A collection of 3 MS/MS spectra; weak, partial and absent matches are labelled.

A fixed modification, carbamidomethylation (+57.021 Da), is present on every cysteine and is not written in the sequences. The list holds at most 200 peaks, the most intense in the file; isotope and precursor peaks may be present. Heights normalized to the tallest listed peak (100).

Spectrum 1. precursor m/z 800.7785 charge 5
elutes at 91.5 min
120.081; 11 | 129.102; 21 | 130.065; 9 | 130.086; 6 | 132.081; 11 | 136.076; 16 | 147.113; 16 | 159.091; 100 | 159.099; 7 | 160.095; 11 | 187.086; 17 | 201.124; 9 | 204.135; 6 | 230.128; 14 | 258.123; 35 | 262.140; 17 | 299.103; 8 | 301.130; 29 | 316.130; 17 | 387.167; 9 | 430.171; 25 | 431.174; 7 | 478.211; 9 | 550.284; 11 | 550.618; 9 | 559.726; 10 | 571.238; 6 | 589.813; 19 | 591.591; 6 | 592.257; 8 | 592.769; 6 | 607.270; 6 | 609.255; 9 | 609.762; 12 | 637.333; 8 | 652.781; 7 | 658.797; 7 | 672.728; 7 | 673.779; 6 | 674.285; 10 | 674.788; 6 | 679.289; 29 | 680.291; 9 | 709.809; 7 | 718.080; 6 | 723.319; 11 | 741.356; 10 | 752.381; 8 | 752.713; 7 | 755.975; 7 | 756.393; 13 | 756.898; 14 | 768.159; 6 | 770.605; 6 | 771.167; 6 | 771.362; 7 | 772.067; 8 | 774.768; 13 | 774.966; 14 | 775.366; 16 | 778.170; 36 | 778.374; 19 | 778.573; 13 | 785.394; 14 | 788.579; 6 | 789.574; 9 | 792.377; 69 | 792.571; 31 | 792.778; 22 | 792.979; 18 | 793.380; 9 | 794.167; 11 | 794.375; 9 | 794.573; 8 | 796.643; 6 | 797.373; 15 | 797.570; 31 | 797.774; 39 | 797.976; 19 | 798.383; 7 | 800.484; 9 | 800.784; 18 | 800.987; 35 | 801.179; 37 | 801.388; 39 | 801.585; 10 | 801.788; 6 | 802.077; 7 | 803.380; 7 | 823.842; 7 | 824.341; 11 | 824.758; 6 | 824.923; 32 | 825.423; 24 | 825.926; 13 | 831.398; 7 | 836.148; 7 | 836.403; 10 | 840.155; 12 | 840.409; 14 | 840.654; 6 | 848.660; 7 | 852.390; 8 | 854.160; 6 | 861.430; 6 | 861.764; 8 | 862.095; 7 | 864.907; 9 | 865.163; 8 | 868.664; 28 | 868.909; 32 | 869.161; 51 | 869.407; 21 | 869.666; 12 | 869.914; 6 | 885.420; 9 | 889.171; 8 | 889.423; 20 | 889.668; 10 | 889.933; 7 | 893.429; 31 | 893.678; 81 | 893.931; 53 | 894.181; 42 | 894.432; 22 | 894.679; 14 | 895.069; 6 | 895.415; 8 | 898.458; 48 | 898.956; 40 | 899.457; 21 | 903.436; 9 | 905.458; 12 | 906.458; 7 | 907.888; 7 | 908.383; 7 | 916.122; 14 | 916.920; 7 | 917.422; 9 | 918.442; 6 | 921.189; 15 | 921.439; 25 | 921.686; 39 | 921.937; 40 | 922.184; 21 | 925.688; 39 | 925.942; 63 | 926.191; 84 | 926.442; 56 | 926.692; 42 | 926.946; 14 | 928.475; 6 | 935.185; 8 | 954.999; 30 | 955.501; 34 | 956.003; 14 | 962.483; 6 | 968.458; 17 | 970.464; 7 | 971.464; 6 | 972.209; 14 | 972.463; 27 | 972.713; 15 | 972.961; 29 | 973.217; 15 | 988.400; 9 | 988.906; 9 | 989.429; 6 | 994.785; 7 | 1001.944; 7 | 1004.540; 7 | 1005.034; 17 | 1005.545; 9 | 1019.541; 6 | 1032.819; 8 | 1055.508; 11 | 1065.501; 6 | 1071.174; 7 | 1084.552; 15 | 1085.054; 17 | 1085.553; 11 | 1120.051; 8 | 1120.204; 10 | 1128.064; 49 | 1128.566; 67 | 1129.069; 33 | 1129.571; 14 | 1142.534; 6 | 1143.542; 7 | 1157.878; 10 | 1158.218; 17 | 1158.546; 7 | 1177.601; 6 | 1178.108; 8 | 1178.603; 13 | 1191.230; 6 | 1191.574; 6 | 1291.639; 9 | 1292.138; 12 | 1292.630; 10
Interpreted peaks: immonium F (120.081) | y_1-18 (129.102) | y_1-17 (130.086) | immonium Y (136.076) | y_1 (147.113) | immonium W (159.091) | immonium W iso1 (160.095) | y_3-18^2 (187.086) | y_2 (262.140) | b_2 (301.130) | b_3 (430.171) | b_3 iso1 (431.174) | y_4 (478.211) | y_14^3 (550.284) | y_14^3 iso1 (550.618) | y_5 (592.257) | y_6 (679.289) | y_6 iso1 (680.291) | y_19^3 (752.381) | y_19^3 iso1 (752.713) | y_13^2 (756.393) | y_13^2 iso1 (756.898) | y_20^3 (785.394) | y_7 (792.377) | parent-17^5 (797.373) | parent-17^5 iso1 (797.570) | parent-17^5 iso2 (797.774) | parent-17^5 iso3 (797.976) | b_13^2 (823.842) | b_13^2 iso1 (824.341) | y_14^2 (824.923) | y_14^2 iso1 (825.423) | y_14^2 iso2 (825.926) | y_22^3 (861.430) | y_22^3 iso1 (861.764) | y_22^3 iso2 (862.095) | y_15^2 (898.458) | y_15^2 iso1 (898.956) | y_15^2 iso2 (899.457) | y_8 (905.458) | y_8 iso1 (906.458) | b_15-18^2 (907.888) | b_15-18^2 iso1 (908.383) | y_16^2 (954.999) | y_16^2 iso1 (955.501) | y_16^2 iso2 (956.003) | b_16-17^2 (988.400) | b_16-17^2 iso1 (988.906) | b_24^3 (994.785) | y_17^2 (1004.540) | y_17^2 iso1 (1005.034) | y_17^2 iso2 (1005.545) | y_18^2 (1084.552) | y_18^2 iso1 (1085.054) | y_18^2 iso2 (1085.553) | y_19^2 (1128.064) | y_19^2 iso1 (1128.566) | y_19^2 iso2 (1129.069) | y_19^2 iso3 (1129.571) | y_29^3 (1157.878) | y_29^3 iso1 (1158.218) | y_29^3 iso2 (1158.546) | y_20^2 (1177.601) | y_20^2 iso1 (1178.108) | y_20^2 iso2 (1178.603) | y_22^2 (1291.639) | y_22^2 iso1 (1292.138) | y_22^2 iso2 (1292.630)
Proposed peptide: (carb)-AWEVDTCRGHYNNVSCVLFHARHELILSNSEDK
Certainty: 75%

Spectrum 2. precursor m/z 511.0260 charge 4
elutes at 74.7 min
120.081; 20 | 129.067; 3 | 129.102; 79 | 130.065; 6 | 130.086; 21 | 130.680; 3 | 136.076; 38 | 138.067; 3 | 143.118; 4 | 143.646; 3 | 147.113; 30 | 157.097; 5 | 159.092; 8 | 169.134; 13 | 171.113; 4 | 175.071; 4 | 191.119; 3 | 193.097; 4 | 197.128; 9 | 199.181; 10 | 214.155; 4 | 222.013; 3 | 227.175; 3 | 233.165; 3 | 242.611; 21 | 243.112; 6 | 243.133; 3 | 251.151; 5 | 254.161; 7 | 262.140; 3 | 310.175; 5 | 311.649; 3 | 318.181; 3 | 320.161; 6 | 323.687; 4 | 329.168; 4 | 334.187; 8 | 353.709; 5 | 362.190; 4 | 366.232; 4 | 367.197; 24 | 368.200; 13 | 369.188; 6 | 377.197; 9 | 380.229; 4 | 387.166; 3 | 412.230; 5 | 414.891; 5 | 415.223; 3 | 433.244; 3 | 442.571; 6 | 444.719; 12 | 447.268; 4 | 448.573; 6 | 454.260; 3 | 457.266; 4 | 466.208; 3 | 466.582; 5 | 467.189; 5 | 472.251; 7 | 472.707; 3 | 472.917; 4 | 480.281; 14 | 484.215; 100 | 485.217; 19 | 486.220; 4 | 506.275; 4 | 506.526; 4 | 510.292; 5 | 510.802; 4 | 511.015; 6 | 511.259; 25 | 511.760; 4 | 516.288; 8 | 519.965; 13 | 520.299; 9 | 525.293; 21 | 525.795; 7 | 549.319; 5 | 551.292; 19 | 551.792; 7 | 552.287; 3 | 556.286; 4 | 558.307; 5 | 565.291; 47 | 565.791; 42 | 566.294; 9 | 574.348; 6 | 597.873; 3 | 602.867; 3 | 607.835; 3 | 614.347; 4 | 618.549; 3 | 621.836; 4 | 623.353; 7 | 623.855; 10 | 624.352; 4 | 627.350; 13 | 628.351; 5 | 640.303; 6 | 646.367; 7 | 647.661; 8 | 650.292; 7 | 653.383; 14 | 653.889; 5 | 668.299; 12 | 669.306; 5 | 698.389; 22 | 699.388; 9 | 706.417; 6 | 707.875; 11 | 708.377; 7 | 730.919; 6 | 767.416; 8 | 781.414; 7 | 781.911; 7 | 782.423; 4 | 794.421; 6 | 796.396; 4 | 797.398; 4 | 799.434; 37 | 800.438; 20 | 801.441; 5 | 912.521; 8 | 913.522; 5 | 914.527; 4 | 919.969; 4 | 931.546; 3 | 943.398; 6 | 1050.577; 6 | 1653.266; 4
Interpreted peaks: immonium F (120.081) | y_1-18 (129.102) | y_1-17 (130.086) | immonium Y (136.076) | int. IG-28 (143.118) | y_1 (147.113) | int. PV-28 (169.134) | int. IG (171.113) | int. PV (197.128) | b_4^2 (242.611) | b_4^2 iso1 (243.112) | int. HL (251.151) | b_2 (254.161) | y_2 (310.175) | int. FIG (318.181) | int. TAF (320.161) | int. PVH (334.187) | y_3 (367.197) | y_3 iso1 (368.200) | b_3 (369.188) | b_10^3 (377.197) | b_11^3 (414.891) | b_11^3 iso1 (415.223) | int. LTAF (433.244) | int. PVHL (447.268) | b_12^3 (448.573) | b_4-18 (466.208) | b_4-17 (467.189) | b_13^3 (472.251) | y_4 (480.281) | b_4 (484.215) | b_4 iso1 (485.217) | b_4 iso2 (486.220) | parent-18^4 (506.526) | y_9-18^2 (516.288) | y_14^3 (519.965) | y_14^3 iso1 (520.299) | y_9^2 (525.293) | y_9^2 iso1 (525.795) | b_10-18^2 (556.286) | y_15^3 (558.307) | b_10^2 (565.291) | b_10^2 iso1 (565.791) | b_10^2 iso2 (566.294) | y_11-18^2 (614.347) | b_11^2 (621.836) | y_11^2 (623.353) | y_11^2 iso1 (623.855) | y_11^2 iso2 (624.352) | y_5 (627.350) | y_5 iso1 (628.351) | a_6 (640.303) | int. PSKPVH (646.367) | b_6-18 (650.292) | b_6 (668.299) | b_6 iso1 (669.306) | y_6 (698.389) | y_6 iso1 (699.388) | b_13^2 (707.875) | b_13^2 iso1 (708.377) | y_13^2 (730.919) | b_14^2 (781.414) | b_14^2 iso1 (781.911) | b_7 (796.396) | y_7 (799.434) | y_7 iso1 (800.438) | y_7 iso2 (801.441) | y_8 (912.521) | y_8 iso1 (913.522) | y_8 iso2 (914.527)
Proposed peptide: PRDDPSKPVHLTAFIGYK
Certainty: 99%

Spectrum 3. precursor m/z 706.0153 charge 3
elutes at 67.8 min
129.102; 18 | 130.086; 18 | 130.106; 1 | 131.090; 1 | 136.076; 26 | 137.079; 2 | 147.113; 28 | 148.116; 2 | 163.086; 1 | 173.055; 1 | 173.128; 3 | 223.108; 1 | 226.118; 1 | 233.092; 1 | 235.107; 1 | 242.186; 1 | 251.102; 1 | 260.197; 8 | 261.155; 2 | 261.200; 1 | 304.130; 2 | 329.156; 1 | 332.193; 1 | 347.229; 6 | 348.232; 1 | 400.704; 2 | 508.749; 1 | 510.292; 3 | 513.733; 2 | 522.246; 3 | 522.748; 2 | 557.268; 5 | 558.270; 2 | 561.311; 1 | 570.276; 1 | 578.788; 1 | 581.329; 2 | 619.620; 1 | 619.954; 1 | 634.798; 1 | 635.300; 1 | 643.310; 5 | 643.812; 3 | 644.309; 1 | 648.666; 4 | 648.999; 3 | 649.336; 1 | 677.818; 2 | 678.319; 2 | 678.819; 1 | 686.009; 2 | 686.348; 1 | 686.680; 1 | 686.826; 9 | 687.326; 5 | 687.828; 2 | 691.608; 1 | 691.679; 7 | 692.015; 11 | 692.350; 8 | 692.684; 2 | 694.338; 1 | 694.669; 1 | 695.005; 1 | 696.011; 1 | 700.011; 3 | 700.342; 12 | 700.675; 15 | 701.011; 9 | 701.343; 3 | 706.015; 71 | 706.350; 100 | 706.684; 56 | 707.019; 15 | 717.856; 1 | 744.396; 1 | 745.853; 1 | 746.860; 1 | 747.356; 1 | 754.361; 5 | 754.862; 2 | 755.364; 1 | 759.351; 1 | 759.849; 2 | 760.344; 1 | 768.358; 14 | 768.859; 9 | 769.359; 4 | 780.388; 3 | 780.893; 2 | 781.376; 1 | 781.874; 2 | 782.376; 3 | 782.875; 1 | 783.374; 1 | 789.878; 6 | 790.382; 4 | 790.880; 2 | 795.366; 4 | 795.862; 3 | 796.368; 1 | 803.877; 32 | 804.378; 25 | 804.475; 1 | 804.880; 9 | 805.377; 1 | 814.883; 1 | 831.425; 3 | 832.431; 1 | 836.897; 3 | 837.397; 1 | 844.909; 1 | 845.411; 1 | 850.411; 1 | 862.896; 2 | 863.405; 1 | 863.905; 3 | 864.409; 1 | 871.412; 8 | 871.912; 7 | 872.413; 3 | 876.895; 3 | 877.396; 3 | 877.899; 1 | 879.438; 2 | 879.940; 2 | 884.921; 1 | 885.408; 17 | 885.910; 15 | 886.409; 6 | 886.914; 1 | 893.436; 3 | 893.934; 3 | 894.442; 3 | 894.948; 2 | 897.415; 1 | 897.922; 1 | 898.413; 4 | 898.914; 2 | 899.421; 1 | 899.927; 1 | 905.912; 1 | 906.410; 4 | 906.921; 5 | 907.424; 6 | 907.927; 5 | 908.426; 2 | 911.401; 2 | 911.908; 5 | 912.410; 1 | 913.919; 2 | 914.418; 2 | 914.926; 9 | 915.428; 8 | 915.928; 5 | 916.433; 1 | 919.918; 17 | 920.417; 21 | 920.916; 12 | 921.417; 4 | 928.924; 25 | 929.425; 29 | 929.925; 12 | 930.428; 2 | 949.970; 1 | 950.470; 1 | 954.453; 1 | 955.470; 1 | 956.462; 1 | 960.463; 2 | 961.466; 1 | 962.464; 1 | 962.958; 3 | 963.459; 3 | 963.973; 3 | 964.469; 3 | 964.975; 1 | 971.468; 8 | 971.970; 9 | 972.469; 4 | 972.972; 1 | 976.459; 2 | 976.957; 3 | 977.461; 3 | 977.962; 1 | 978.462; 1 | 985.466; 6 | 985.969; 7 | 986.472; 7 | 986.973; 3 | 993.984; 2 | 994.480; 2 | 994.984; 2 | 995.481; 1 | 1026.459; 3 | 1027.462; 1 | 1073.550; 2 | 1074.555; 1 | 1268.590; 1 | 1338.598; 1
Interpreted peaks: y_1-18 (129.102) | y_1-17 (130.086) | y_1-18 iso1 (130.106) | y_1-17 iso1 (131.090) | immonium Y (136.076) | immonium Y iso1 (137.079) | y_1 (147.113) | y_1 iso1 (148.116) | b_1 (173.055) | int. SY-28 (223.108) | int. SY-18 (233.092) | int. YA (235.107) | y_2-18 (242.186) | int. SY (251.102) | y_2 (260.197) | y_2 iso1 (261.200) | b_2 (329.156) | y_3 (347.229) | y_3 iso1 (348.232) | b_6^2 (400.704) | y_4 (510.292) | b_8-17^2 (513.733) | b_8^2 (522.246) | b_8^2 iso1 (522.748) | b_4 (557.268) | b_4 iso1 (558.270) | b_9-17^2 (570.276) | b_9^2 (578.788) | y_5 (581.329) | b_10-17^2 (634.798) | b_10-17^2 iso1 (635.300) | b_10^2 (643.310) | b_10^2 iso1 (643.812) | b_10^2 iso2 (644.309) | y_16^3 (648.666) | y_16^3 iso1 (648.999) | y_16^3 iso2 (649.336) | b_11-18^2 (677.818) | b_11-17^2 (678.319) | b_11-17^2 iso1 (678.819) | b_11^2 (686.826) | b_11^2 iso1 (687.326) | b_11^2 iso2 (687.828) | parent-18^3 (700.011) | parent-17^3 (700.342) | parent-17^3 iso1 (700.675) | parent-17^3 iso2 (701.011) | parent-17^3 iso3 (701.343) | parent^3 (706.015) | parent^3 iso1 (706.350) | parent^3 iso2 (706.684) | parent^3 iso3 (707.019) | y_6 (744.396) | b_12-18^2 (759.351) | b_12-17^2 (759.849) | b_12-17^2 iso1 (760.344) | b_12^2 (768.358) | b_12^2 iso1 (768.859) | b_12^2 iso2 (769.359) | y_13^2 (780.388) | y_13^2 iso1 (780.893) | b_13-17^2 (795.366) | b_13-17^2 iso1 (795.862) | b_13-17^2 iso2 (796.368) | b_13^2 (803.877) | b_13^2 iso1 (804.378) | b_13^2 iso2 (804.880) | b_13^2 iso3 (805.377) | y_7 (831.425) | y_7 iso1 (832.431) | y_14^2 (844.909) | y_14^2 iso1 (845.411) | b_14-17^2 (876.895) | b_14-17^2 iso1 (877.396) | b_14-17^2 iso2 (877.899) | b_14^2 (885.408) | b_14^2 iso1 (885.910) | b_14^2 iso2 (886.409) | b_14^2 iso3 (886.914) | b_7-17 (897.415) | b_15-18^2 (919.918) | b_15-17^2 (920.417) | b_15-17^2 iso1 (920.916) | b_15-17^2 iso2 (921.417) | b_15^2 (928.924) | b_15^2 iso1 (929.425) | b_15^2 iso2 (929.925) | b_15^2 iso3 (930.428) | y_8 (960.463) | y_8 iso1 (961.466) | y_8 iso2 (962.464) | b_16-18^2 (976.459) | b_16-17^2 (976.957) | b_16-17^2 iso1 (977.461) | b_16-17^2 iso2 (977.962) | b_16-17^2 iso3 (978.462) | b_16^2 (985.466) | b_16^2 iso1 (985.969) | b_16^2 iso2 (986.472) | b_16^2 iso3 (986.973) | b_8-17 (1026.459) | b_8-17 iso1 (1027.462) | y_9 (1073.550) | y_9 iso1 (1074.555) | b_10-17 (1268.590)
Proposed peptide: (carb)-ERVESRNELESYAYSIK
Certainty: 60%

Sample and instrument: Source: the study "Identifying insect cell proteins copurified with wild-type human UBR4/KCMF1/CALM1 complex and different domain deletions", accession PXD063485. The sample material stems from Trichoplusia ni. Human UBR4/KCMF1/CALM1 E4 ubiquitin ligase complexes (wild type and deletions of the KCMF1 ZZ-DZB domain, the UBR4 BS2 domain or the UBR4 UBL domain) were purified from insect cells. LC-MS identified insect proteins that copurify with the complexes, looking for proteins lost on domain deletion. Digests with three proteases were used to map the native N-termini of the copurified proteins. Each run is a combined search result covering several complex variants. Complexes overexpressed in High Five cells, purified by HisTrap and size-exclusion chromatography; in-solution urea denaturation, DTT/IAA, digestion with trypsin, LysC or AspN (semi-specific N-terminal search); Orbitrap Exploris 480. Experimental condition: strain: High Five cells; material: purified recombinant human UBR4/KCMF1/CALM1 complex with copurified insect proteins; extract: HisTrap affinity and size-exclusion purification. The sample was digested using trypsin. Acquired on Orbitrap Exploris 480 with HCD.